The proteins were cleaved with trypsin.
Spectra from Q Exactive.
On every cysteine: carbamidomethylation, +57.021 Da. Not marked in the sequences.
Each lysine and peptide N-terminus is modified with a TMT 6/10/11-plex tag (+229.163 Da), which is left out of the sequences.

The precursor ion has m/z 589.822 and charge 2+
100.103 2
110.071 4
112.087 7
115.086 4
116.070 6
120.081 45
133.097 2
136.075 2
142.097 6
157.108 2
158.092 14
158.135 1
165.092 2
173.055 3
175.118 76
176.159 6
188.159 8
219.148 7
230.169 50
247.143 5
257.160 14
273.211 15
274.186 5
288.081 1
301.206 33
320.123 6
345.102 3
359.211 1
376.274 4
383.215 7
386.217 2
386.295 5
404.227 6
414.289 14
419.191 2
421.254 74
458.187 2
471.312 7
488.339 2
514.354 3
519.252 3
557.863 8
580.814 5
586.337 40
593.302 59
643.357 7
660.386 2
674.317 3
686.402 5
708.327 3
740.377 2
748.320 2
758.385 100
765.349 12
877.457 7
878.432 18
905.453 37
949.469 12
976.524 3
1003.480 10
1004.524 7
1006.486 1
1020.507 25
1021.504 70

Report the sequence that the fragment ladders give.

In neutral form, the 2+ precursor at m/z 589.822 has a mass of 1177.629 Da.

y series | from C-terminus | start H2O + H+ (19.018):
y1 175.118: +156.100 = R
y2 274.186: +99.068 = V
y3 421.254: +147.068 = F
y5 593.302: +172.048 = a gap consistent with D + G
y6 708.327: +115.025 = D
y7 765.349: +57.022 = G
y8 878.432: +113.083 = L/I
Step from the final y ion to the whole peptide (MH+): 300.20 = A with the terminal +229.16

We read the b series from the N-terminus, starting from a proton (1.007):
b1 301.206: +300.199 = A with the terminal +229.16
b2 414.289: +113.083 = L/I
b3 471.312: +57.023 = G
b4 586.337: +115.025 = D
b5 643.357: +57.020 = G
b6 758.385: +115.028 = D
b7 905.453: +147.068 = F
b8 1004.524: +99.071 = V
(MH+ - H2O) less the final b ion: 156.10 = R

Matched peptide: ALGDGDFVR. Calculated mass: 1177.629 Da. These steps cannot tell L from I.

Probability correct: 99%
Annotation: imm. R-NH3 112.087, imm. F 120.081, y1-H2O 157.108, y1-NH3 158.092, int(GD) 173.055, y1 175.118, int(FV-CO) 219.148, tag ion 230.169, int(FV) 247.143, y2-NH3 257.160, a1 273.211, y2 274.186, int(DGD) 288.081, b1 301.206, int(GDF) 320.123, int(GDGD) 345.102, a2 386.295, y3-NH3 404.227, b2 414.289, int(GDFV) 419.191, y3 421.254, b3 471.312, y4-NH3 519.252, parent-H2O^2 580.814, b4 586.337, y5 593.302, b5 643.357, y6 708.327, b6-H2O 740.377, y7-NH3 748.320, b6 758.385, y7 765.349, a7 877.457, y8 878.432, b7 905.453, a8 976.524, b8 1004.524